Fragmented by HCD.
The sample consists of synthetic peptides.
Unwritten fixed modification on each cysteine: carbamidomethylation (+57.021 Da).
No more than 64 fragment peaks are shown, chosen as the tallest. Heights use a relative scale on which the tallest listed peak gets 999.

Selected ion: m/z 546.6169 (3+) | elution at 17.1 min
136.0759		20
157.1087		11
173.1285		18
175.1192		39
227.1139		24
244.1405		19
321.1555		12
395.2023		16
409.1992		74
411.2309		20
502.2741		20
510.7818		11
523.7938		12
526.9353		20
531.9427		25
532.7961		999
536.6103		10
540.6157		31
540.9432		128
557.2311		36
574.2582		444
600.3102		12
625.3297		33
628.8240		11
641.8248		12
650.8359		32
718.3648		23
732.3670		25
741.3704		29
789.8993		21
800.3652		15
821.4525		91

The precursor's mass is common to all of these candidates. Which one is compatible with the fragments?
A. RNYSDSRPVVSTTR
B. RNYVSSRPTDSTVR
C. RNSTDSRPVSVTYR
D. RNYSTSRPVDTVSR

It's C: RNSTDSRPVSVTYR. b and y ions matched: 3 for A, 3 for B, 11 for C and 3 for D.

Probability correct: 0.99
Marked peaks:
* 136.0759 = immonium Y
* 157.1087 = y1-H2O
* 175.1192 = y1
* 244.1405 = int. SR
* 321.1555 = y2-NH3
* 409.1992 = b7++
* 411.2309 = y7++
* 523.7938 = y9-H2O++
* 532.7961 = y9++
* 540.6157 = prec-H2O+++
* 540.9432 = prec-NH3+++
* 557.2311 = b5-NH3
* 574.2582 = b5
* 600.3102 = b11++
* 625.3297 = y5
* 641.8248 = b12-H2O++
* 650.8359 = b12++
* 732.3670 = b13++
* 741.3704 = y13++
* 800.3652 = b7-NH3
* 821.4525 = y7